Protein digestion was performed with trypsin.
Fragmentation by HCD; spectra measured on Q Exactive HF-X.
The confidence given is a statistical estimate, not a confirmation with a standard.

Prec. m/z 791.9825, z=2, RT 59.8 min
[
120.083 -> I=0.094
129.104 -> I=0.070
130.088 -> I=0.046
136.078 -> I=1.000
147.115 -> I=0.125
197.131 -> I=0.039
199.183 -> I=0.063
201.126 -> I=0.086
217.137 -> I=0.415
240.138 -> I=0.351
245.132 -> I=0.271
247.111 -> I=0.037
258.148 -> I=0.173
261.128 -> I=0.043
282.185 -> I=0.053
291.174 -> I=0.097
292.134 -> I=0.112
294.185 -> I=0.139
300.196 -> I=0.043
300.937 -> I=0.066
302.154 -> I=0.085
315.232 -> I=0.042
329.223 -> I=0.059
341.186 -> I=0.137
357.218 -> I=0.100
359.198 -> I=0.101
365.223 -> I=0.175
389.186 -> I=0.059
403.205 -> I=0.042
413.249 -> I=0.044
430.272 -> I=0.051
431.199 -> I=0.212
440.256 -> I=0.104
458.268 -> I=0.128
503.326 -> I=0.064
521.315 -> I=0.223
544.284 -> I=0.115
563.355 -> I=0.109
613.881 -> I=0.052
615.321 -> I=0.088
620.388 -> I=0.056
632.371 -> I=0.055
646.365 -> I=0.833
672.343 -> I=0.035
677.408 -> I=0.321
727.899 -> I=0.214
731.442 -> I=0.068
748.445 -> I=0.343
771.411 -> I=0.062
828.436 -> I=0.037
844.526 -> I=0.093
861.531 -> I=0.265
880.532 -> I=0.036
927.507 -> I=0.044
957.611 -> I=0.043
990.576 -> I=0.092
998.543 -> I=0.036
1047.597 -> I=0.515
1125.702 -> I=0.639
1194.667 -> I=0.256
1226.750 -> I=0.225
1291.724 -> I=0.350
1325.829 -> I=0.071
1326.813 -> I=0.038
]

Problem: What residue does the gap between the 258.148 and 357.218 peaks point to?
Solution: Observed difference: 99.070. Matching residue: valine (V). Residue mass: 99.068.

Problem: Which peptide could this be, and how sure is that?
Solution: {"GTVVTPALLVESGIVK": "99%"}

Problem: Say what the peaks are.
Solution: [(129.104, "y1-H2O"), (130.088, "y1-NH3"), (147.115, "y1"), (240.138, "b3-H2O"), (258.148, "b3"), (282.185, "PAL internal"), (300.196, "TVV internal"), (329.223, "a4"), (357.218, "b4"), (430.272, "a5"), (440.256, "b5-H2O"), (458.268, "b5"), (503.326, "y5"), (563.355, "y11++"), (613.881, "y12++"), (632.371, "y6"), (731.442, "y7"), (844.526, "y8"), (957.611, "y9"), (1125.702, "y11"), (1226.750, "y12"), (1325.829, "y13")]